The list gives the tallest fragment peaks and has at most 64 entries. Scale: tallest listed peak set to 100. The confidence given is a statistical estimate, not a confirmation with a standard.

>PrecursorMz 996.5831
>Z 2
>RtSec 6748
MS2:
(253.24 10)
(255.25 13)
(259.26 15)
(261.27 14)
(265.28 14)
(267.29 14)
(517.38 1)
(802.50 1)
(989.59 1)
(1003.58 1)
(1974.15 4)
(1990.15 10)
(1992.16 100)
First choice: (tmtpro)-LVLGDNSPALQEK(tmtpro), probability 90%
PTMs: a TMTpro tag on the N-terminus and a TMTpro tag on K13
Theoretical neutral mass: 1991.1548 Da
Precursor error: -1.6 ppm
Matched intensity: 53%
Backbone bonds with an ion: 3 of 12
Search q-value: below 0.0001
Source protein: Aspartate aminotransferase (Got1, G3GZZ0)
Protein positions: 87-99
Residues the ladder does not order: L1-V2, L3-D5, N6-S7, P8-K13
Ions assigned: 989.59 -> y6, 517.38 -> b2, 802.50 -> b5, 1003.58 -> b7, 1992.16 -> prec

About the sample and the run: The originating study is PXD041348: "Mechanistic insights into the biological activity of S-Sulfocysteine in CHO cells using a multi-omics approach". The sample analysed here came from Cricetulus griseus. Conditions of this sample: run type: fraction series; strain: CHO-K1 GS; material: cells; extract: tryptic peptides, high pH reversed-phase fraction; fraction: fraction 3. Protease used: trypsin. The mass spectrometer was timsTOF Pro.